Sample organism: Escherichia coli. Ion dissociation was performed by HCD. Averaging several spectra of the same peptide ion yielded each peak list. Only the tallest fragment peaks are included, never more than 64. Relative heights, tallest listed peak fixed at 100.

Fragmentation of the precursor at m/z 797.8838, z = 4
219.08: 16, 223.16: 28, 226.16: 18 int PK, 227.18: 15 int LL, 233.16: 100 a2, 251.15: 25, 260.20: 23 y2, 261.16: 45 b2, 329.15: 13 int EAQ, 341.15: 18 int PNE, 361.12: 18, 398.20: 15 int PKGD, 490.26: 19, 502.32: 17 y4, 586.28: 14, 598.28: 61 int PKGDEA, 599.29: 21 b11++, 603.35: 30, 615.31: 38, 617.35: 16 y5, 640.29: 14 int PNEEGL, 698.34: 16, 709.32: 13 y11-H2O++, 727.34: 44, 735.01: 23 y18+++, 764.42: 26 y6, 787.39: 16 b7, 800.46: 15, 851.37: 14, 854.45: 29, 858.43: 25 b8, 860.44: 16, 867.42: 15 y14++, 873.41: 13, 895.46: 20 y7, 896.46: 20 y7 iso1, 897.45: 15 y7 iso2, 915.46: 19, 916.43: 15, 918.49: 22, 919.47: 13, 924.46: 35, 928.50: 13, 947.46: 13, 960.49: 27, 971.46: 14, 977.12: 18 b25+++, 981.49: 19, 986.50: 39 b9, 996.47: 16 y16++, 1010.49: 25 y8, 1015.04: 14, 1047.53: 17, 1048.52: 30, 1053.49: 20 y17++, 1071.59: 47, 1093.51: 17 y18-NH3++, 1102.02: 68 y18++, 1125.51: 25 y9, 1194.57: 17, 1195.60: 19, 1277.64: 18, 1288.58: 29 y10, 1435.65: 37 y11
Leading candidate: IFPKGDEAQPNEEGLKFYDDMFDELLK, probability 99%
PTMs: none | Explained intensity: 55% | Species: Escherichia coli | Order not shown by the fragments: I1-F2, P3-E7, G14-K16, E24-L25, L26-K27